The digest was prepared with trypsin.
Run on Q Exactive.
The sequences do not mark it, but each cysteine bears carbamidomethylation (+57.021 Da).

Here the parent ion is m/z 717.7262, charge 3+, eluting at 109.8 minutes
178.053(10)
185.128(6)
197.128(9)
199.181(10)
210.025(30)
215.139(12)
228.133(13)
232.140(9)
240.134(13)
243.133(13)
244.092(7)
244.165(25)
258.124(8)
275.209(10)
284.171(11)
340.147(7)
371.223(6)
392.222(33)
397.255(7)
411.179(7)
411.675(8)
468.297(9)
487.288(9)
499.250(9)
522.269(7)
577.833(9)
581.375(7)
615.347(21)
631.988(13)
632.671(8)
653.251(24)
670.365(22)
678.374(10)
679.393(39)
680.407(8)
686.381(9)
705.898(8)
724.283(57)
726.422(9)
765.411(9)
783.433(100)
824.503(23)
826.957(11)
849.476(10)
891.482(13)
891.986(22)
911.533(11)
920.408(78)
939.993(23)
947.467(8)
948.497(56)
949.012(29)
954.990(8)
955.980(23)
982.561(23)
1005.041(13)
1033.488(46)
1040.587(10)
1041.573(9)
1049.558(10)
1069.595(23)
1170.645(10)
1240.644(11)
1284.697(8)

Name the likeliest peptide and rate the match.
  AALNEELEKIEKPAGISNPK - very strong, 99%

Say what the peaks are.
y8 783.43, y17^2 948.50, y8^2 392.22, y2 244.17, y17-NH3^2 939.99, y16^2+i 891.99, y18^3 670.37, y6 615.35, y18^2 1005.04, y16^2 891.48, y9 911.53, y15^2 826.96, b11 1240.64, y10 1040.59, y8-H2O 765.41, b5 499.25, y7 686.38, y13^2 705.90, y17^3 632.67